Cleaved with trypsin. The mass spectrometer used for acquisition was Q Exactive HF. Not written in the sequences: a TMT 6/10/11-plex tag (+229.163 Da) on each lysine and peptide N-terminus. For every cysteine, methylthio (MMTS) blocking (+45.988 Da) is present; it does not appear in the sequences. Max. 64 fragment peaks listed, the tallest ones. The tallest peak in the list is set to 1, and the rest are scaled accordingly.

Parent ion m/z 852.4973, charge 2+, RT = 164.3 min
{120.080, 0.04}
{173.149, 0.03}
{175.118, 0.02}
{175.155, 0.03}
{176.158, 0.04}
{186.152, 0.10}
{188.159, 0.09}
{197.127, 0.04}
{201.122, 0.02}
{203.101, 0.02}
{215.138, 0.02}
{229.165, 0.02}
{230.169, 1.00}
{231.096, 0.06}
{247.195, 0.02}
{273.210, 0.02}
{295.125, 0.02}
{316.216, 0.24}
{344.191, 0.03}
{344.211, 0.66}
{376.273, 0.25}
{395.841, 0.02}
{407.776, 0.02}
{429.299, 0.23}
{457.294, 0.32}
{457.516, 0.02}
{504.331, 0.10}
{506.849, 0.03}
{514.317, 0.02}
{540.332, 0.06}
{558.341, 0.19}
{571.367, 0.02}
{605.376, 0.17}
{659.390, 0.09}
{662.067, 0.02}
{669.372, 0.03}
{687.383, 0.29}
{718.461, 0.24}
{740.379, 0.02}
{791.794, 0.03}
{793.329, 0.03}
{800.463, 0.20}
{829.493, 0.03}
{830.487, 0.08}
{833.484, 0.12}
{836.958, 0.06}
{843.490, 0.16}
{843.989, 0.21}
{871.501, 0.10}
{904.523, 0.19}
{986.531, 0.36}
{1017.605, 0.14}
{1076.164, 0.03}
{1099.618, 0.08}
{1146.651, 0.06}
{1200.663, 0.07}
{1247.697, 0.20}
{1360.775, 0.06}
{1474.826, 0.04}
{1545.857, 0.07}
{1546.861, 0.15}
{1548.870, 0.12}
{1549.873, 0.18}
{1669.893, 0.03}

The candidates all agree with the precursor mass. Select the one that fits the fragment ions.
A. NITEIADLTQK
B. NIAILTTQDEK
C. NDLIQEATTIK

Answer A: NITEIADLTQK. Compare the matched b and y ions: 19 for A, 5 for B and 3 for C.

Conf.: 99%
Annotation:
230.169 → intact tag
344.211 → b_1+
986.531 → b_7+
457.294 → b_2+
687.383 → b_4+
376.273 → y_1+
718.461 → y_4+
316.216 → a_1+
429.299 → a_2+
843.989 → precursor-NH3++
1247.697 → y_9+
800.463 → b_5+
904.523 → y_6+
558.341 → b_3+
605.376 → y_3+
843.490 → precursor-H2O++
1017.605 → y_7+
833.484 → y_5+
504.331 → y_2+
871.501 → b_6+
659.390 → a_4+
1099.618 → b_8+
1200.663 → b_9+
231.096 → int. TE
1360.775 → y_10+
1146.651 → y_8+
540.332 → b_3-H2O+
197.127 → int. IT-H2O
669.372 → b_4-H2O+
203.101 → int. TE-CO
215.138 → int. IT